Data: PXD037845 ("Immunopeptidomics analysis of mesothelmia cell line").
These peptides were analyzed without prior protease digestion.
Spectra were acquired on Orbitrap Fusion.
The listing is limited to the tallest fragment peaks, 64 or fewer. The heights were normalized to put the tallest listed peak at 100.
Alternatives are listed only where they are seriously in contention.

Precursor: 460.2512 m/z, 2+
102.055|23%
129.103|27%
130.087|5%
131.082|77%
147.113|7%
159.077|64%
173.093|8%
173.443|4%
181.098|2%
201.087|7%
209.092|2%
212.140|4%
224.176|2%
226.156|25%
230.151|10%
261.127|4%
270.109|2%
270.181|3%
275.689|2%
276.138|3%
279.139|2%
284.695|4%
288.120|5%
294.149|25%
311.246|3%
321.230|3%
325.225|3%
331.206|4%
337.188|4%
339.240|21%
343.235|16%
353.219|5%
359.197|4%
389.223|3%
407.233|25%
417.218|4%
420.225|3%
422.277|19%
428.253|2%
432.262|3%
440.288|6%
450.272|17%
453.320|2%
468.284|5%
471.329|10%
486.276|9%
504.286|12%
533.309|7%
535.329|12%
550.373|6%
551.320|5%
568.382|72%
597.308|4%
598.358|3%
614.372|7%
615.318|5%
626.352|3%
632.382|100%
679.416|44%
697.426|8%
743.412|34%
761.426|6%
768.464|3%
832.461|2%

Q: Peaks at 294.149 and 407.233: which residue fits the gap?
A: The separation is 113.084, consistent with leucine or isoleucine (L/I) at residue mass 113.084.

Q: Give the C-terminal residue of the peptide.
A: The residue is lysine (K).

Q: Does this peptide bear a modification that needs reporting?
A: Modified: yes (oxidation on M7).

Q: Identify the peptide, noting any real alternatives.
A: SAEPKIM[+15.9949]K
Confidence: high

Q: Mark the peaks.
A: 147.11 [y1]; 294.15 [y2]; 407.23 [y3]; 535.33 [y4]; 632.38 [y5]; 761.43 [y6]; 832.46 [y7]; 159.08 [b2]; 288.12 [b3]; 626.35 [b6]; 129.10 [y1-H2O]; 130.09 [y1-NH3]; 230.15 [y2-CH4SO]; 276.14 [y2-H2O]; 343.24 [y3-CH4SO]; 389.22 [y3-H2O]; 471.33 [y4-CH4SO]; 568.38 [y5-CH4SO]; 697.43 [y6-CH4SO]; 743.41 [y6-H2O]; 768.46 [y7-CH4SO]; 270.11 [b3-H2O]; 131.08 [a2]; 598.36 [a6]; 428.25 [p-CH4SO++]; 173.09 [AE-CO internal]; 201.09 [AE internal]; 226.16 [PK internal]; 261.13 [IM[+15.9949] internal]; 339.24 [PKI internal]; 468.28 [EPKI internal]; 486.28 [PKIM[+15.9949] internal]; 102.06 [imm E]

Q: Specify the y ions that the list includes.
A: y1, y2, y3, y4, y5, y6 and y7.

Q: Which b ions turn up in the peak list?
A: b2, b3 and b6.

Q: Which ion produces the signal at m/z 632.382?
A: m/z: 632.382 | Ion: y5 | Description: the last 5 residues (PKIMK), charge 1+

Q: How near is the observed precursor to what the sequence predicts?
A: From the calculated m/z, 460.2495, an error of +3.7 ppm follows.